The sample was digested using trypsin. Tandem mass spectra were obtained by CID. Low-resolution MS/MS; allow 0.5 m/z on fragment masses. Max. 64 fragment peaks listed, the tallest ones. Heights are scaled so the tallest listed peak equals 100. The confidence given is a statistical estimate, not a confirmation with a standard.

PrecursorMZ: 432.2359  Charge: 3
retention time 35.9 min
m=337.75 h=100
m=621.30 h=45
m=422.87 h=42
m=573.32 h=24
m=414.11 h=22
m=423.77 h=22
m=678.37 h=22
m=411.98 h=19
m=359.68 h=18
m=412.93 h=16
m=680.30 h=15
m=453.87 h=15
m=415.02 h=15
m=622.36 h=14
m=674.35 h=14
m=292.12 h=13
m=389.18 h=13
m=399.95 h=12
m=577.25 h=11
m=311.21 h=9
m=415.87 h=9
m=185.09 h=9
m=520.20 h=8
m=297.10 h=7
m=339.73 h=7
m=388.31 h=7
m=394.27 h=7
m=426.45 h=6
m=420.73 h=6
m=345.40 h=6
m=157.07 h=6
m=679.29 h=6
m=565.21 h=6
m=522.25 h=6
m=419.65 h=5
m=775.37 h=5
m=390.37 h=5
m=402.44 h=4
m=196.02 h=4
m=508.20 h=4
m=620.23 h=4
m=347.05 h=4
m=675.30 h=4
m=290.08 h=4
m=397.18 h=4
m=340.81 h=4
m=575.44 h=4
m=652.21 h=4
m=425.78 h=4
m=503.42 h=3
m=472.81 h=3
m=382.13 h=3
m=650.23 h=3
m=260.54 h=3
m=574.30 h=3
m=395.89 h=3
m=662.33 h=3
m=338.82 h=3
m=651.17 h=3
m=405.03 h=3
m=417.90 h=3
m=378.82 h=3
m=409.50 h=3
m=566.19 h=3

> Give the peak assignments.
y_2 at 290.08 | y_3 at 389.18 | y_4 at 520.20 | y_5 at 577.25 | y_6 at 674.35 | y_6(2+) at 337.75 | y_7(2+) at 394.27 | b_5 at 508.20 | b_6 at 621.30 | b_6(2+) at 311.21 | b_7(2+) at 359.68 | b_8 at 775.37 | b_8(2+) at 388.31 | b_9(2+) at 453.87 | y_1-18 at 157.07 | y_3 M+1 at 390.37 | b_6 M+1 at 622.36 | y_6 M+1 at 675.30

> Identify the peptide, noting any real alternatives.
VTHAVLPGMVDR (0.99)

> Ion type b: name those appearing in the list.
b5, b6, b7, b8 and b9.

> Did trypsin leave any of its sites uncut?
Missed sites: 0.